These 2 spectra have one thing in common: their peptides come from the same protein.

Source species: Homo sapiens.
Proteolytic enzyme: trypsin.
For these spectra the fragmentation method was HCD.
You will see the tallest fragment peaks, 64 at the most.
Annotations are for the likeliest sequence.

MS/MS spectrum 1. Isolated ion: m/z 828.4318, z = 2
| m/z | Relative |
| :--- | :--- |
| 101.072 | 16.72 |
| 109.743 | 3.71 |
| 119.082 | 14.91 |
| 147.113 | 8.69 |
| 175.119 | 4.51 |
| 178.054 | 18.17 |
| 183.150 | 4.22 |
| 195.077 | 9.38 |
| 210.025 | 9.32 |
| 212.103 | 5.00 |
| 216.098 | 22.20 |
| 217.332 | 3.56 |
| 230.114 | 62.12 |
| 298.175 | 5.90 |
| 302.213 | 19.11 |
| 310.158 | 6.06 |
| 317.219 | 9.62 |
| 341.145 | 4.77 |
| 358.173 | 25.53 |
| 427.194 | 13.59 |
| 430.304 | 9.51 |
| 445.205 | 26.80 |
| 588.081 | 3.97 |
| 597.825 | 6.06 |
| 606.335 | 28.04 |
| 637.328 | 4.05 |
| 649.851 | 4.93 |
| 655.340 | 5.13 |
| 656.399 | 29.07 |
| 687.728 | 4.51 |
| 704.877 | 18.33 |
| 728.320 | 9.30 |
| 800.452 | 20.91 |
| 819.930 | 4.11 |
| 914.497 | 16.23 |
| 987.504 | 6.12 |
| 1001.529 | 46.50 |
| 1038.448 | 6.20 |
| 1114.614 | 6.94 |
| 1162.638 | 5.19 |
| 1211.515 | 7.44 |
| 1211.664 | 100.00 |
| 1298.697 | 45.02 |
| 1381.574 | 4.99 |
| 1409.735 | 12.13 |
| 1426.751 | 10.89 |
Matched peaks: 101.072 = imm(Q) | 147.113 = y1 | 212.103 = b2-H2O | 216.098 = QS internal | 230.114 = b2 | 298.175 = SPI internal | 317.219 = y3 | 341.145 = b3-NH3 | 358.173 = b3 | 427.194 = b4-H2O | 430.304 = y4 | 445.205 = b4 | 597.825 = y12-NH3++ | 606.335 = y12++ | 637.328 = b6-H2O | 649.851 = y13++ | 655.340 = b6 | 656.399 = y6 | 704.877 = y14-H2O++ | 800.452 = y8 | 914.497 = y9 | 1001.529 = y10 | 1114.614 = y11 | 1211.664 = y12 | 1298.697 = y13 | 1409.735 = y14-NH3 | 1426.751 = y14
Peptide call: TQQSPISNGSPELGIK, probability 0.99

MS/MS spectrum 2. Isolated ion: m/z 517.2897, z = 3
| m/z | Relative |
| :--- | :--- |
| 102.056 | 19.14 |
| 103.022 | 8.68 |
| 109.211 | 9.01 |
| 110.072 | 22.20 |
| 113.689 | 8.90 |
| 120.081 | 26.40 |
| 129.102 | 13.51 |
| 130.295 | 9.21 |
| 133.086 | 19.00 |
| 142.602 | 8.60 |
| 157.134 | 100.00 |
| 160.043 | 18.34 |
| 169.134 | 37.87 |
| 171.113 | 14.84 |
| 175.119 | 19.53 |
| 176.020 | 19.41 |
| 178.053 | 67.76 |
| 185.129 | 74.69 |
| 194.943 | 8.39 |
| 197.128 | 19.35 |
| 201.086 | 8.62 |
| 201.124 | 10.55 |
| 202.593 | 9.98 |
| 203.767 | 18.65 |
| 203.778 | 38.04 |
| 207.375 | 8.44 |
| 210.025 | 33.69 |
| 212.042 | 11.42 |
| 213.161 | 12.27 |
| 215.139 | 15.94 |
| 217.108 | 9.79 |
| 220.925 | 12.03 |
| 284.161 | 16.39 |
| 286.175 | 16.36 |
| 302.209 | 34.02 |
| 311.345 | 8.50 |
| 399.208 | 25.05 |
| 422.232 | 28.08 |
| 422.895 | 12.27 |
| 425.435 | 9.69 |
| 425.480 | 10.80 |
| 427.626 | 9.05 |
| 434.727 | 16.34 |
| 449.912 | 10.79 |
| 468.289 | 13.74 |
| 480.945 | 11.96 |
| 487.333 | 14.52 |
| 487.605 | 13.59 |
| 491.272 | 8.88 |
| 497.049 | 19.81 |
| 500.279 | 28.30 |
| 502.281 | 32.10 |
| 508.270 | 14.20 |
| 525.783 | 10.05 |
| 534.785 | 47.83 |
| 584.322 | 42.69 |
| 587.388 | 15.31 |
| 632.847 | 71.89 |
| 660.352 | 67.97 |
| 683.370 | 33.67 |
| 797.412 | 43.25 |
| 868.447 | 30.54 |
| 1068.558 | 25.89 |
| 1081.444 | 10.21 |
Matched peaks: 110.072 = imm(H) | 157.134 = a2 | 169.134 = PV-CO internal | 175.119 = y1 | 185.129 = b2 | 197.128 = PV internal | 201.124 = SI internal | 215.139 = LT internal | 284.161 = PVS internal | 286.175 = b3 | 399.208 = y7++ | 422.232 = y12+++ | 434.727 = y8++ | 491.272 = y9++ | 502.281 = y4 | 525.783 = y10-H2O++ | 534.785 = y10++ | 584.322 = y11++ | 632.847 = y12++ | 660.352 = y6 | 683.370 = y13++ | 797.412 = y7 | 868.447 = y8 | 1068.558 = y10
Peptide call: ALTPVSIAHGTPVMR, probability 0.99

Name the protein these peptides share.
ETS-related transcription factor Elf-2 (ELF2, Q15723).

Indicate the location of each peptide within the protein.
TQQSPISNGSPELGIK (182-197), ALTPVSIAHGTPVMR (495-509).

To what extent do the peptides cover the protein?
They cover 31 of 593 residues (5%).